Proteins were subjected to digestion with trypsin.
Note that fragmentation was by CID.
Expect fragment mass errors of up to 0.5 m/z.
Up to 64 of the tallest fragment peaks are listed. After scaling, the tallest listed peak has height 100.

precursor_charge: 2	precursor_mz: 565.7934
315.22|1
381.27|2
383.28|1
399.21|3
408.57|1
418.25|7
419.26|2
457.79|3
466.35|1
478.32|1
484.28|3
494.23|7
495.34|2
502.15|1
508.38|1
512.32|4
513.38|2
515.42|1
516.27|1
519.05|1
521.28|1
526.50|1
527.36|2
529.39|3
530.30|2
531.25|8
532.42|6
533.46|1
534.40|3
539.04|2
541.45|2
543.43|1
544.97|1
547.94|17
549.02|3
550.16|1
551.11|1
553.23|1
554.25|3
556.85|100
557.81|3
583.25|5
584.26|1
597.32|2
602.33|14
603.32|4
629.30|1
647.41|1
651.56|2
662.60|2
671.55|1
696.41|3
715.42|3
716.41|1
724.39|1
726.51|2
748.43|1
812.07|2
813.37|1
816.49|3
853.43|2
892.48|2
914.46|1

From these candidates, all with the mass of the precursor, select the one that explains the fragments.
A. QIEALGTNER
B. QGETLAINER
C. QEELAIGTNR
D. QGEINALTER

Answer: B
b and y ion matches: 3 for A, 9 for B, 1 for C and 5 for D.

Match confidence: confident, 99%
Labelled peaks: 418.25 y3, 531.25 y4, 602.33 y5, 715.42 y6, 816.49 y7, 529.39 b5, 399.21 b4-NH3, 512.32 b5-NH3, 583.25 b6-NH3, 696.41 b7-NH3, 556.85 prec-H2O²⁺, 419.26 y3 M+1, 513.38 b5-NH3 M+1, 584.26 b6-NH3 M+1, 603.32 y5 M+1, 716.41 y6 M+1